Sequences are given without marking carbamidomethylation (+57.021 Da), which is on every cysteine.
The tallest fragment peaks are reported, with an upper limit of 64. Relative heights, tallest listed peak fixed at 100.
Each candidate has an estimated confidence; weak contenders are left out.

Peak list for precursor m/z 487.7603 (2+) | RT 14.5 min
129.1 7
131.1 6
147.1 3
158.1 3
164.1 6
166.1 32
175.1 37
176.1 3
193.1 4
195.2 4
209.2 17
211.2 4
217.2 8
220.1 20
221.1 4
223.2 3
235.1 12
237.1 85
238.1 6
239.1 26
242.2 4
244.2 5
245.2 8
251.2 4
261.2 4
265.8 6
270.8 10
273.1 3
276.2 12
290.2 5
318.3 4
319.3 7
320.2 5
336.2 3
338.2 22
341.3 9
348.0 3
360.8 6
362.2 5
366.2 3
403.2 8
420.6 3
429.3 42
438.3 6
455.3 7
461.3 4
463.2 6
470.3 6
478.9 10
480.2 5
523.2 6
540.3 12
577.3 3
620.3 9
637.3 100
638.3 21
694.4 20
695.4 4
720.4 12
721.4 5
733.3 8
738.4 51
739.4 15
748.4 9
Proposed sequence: VHTPHLDR (confidence 99%)
Mods: none
Formula: C42H67N15O12
Intensity explained: 61%
Bond coverage: 6 of 7
Protein: Hepatocyte growth factor receptor (MET, P08581)
Location: 975-982
Organism: Homo sapiens
Neutral mass: 973.506 Da
Order taken from the database: V1-H2
Fragment assignments: [(637.3, "y(5)"), (237.1, "b(2)"), (738.4, "y(6)"), (429.3, "y(7)-H2O++"), (175.1, "y(1)"), (338.2, "b(3)"), (638.3, "y(5) isotope"), (220.1, "b(2)-NH3"), (209.2, "a(2)"), (739.4, "y(6) isotope"), (720.4, "y(6)-H2O"), (540.3, "y(4)"), (478.9, "precursor-H2O++"), (270.8, "y(4)++"), (620.3, "y(5)-NH3"), (403.2, "y(3)"), (523.2, "y(4)-NH3"), (290.2, "y(2)"), (273.1, "y(2)-NH3"), (158.1, "y(1)-NH3")]

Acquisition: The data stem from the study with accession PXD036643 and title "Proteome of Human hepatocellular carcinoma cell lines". Material from Homo sapiens was analysed. Sample details: run type: fraction series; strain: HCCLM3; material: cultured cells; health: hepatocellular carcinoma; medium: DMEM with 10% fetal bovine serum; extract: whole-cell lysate tryptic peptides, high-pH reversed-phase fractionated; fraction: 3. Protein cleavage by trypsin. Instrument used: Q Exactive HF. Fragmentation used: HCD. Expect fragment mass errors of up to 0.5 m/z.